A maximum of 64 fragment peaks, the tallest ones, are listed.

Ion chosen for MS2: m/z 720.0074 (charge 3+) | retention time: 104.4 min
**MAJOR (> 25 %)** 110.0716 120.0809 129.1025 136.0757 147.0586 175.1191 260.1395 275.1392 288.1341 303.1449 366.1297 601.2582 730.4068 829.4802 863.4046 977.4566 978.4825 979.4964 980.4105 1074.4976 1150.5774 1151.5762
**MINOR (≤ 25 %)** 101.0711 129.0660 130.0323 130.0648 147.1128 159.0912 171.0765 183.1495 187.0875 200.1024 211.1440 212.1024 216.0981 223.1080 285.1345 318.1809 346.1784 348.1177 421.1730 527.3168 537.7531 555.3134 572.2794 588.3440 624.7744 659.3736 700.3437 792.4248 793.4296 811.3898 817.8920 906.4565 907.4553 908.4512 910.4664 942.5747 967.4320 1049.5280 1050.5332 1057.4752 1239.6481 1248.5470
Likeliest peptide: SQQQEPLVC(+71.04)PNYQSYFR (highly likely)
Mods: propionamide on C9
Precursor mass error: +2.5 ppm
Order not shown by the fragments: S1-Q2, Q3-E5, P6-L7, S14-F16
Peak assignments: 101.07 imm. Q, 120.08 imm. F, 136.08 imm. Y, 175.12 y1, 216.10 b2, 537.75 y8^2, 572.28 y4, 601.26 b5, 624.77 y9^2, 700.34 y5, 811.39 b7, 863.40 y6, 910.47 b8, 977.46 y7, 1057.48 y8-NH3, 1074.50 y8, 1248.55 y9

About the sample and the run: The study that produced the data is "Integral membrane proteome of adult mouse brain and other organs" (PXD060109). Organism: Mus musculus. Sample conditions: genotype: wild type; material: intestine; extract: integral membrane fraction (carbonate-extracted); time: adult. Digested with trypsin.